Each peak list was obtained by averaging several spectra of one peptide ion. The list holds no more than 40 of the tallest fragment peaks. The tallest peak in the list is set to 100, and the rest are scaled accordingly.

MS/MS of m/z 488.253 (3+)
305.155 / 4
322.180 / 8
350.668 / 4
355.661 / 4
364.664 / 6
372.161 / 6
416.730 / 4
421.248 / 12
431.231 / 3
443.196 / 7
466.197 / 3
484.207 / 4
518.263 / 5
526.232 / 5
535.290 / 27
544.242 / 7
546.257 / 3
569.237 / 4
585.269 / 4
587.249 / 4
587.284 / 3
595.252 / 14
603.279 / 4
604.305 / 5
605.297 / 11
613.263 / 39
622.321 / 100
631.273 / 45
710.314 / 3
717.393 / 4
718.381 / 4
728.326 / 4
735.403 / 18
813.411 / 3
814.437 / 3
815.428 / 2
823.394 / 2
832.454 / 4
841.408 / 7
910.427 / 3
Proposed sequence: FSHATSPLSNVFR (confident, 99%)
PTMs: none
Matched intensity: 89%
Cleavages seen: 9 of 12
Order not fixed by the main ion series: F1-H3, F12-R13
Peak identities: 305.155 is y2-NH3 | 322.180 is y2 | 355.661 is b7-H2O²⁺ | 364.664 is b7²⁺ | 372.161 is b3 | 416.730 is y7²⁺ | 421.248 is y3 | 443.196 is b4 | 518.263 is y4-NH3 | 526.232 is b5-H2O | 535.290 is y4 | 544.242 is b5 | 603.279 is a6 | 604.305 is y5-H2O | 605.297 is y5-NH3 | 613.263 is b6-H2O | 622.321 is y5 | 631.273 is b6 | 710.314 is b7-H2O | 717.393 is y6-H2O | 718.381 is y6-NH3 | 728.326 is b7 | 735.403 is y6 | 813.411 is a8 | 814.437 is y7-H2O | 815.428 is y7-NH3 | 823.394 is b8-H2O | 832.454 is y7 | 841.408 is b8 | 910.427 is b9-H2O

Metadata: The origin of the sample is Zea mays. Fragmentation method: CID.